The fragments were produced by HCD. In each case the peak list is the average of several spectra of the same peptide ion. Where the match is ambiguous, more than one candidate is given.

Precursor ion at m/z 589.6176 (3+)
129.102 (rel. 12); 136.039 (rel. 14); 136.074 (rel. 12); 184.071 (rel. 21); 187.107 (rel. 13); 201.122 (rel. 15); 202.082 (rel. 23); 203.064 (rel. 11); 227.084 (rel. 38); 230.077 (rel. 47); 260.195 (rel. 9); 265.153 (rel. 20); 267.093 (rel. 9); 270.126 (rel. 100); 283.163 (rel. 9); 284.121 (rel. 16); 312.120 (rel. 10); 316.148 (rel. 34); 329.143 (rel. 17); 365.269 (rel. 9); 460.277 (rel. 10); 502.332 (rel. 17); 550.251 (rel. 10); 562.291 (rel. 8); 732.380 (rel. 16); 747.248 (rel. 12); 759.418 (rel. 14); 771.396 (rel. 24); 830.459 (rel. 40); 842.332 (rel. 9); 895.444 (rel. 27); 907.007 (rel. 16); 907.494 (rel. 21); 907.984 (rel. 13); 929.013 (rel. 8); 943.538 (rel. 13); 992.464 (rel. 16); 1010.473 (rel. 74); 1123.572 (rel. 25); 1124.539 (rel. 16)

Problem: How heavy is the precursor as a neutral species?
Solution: From (m/z − 1.00728) × 3 we get 1765.831 Da.

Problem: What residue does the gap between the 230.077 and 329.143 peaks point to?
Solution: The match is valine (V): gap 99.066, residue mass 99.068.

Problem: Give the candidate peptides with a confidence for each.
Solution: NDVSDLIDYDDHTLK[Label:2H(4)]
Match confidence: confident, 99%
Other candidates: n/a

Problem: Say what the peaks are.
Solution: {"136.07": "imm(Y)", "202.08": "a2", "230.08": "b2", "312.12": "b3-NH3", "316.15": "SDL internal", "329.14": "b3", "365.27": "y3", "502.33": "y4", "732.38": "y6", "895.44": "y7", "992.46": "y8-H2O", "1010.47": "y8", "1123.57": "y9"}

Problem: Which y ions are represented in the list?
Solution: y3, y4, y6, y7, y8 and y9.